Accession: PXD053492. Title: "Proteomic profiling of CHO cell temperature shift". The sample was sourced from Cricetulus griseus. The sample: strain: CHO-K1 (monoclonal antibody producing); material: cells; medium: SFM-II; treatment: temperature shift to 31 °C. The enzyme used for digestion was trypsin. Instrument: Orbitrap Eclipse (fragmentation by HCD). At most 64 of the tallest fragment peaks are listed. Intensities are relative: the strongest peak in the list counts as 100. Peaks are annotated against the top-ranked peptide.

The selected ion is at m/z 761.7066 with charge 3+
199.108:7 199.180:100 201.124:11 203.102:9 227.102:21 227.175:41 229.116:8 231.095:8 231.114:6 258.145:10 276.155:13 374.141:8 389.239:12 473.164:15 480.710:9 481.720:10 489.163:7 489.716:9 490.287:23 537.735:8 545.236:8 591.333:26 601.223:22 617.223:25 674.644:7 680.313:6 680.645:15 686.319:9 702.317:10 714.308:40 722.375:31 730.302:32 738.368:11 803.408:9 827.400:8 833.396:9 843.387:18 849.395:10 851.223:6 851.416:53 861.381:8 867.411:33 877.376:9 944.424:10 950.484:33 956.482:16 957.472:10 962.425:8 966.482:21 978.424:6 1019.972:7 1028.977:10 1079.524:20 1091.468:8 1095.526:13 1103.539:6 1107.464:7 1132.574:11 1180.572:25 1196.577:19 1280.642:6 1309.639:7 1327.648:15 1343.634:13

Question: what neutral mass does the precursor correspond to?
Result 2282.098 Da; calc: (m/z − 1.00728) × 3.

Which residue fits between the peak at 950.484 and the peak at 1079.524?
The gap comes to 129.040. The residue that fits is glutamate (E), residue mass 129.043.

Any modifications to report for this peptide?
Yes, record oxidation on M5.

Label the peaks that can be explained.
{"internal-PE-CO": 199.108, "a2": 199.180, "internal-EV-CO": 201.124, "internal-TT": 203.102, "internal-PE": 227.102, "b2": 227.175, "internal-EV": 229.116, "internal-TE": 231.095, "y2-H2O": 258.145, "y2": 276.155, "y3": 389.239, "internal-PEM[Oxidation]D": 489.163, "y4": 490.287, "y5": 591.333, "internal-PEM[Oxidation]DQ": 617.223, "y17+++": 686.319, "y6": 722.375, "internal-PEM[Oxidation]DQI": 730.302, "b7": 843.387, "y7": 851.416, "y8": 950.484, "b8": 956.482, "y17-H2O++": 1019.972, "y17++": 1028.977, "y9": 1079.524, "b9": 1103.539, "y10": 1180.572, "y11-H2O": 1309.639, "y11": 1327.648}

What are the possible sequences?
LIPEM[Oxidation]DQIFTEVEMTTLEK
Estimated confidence: 0.99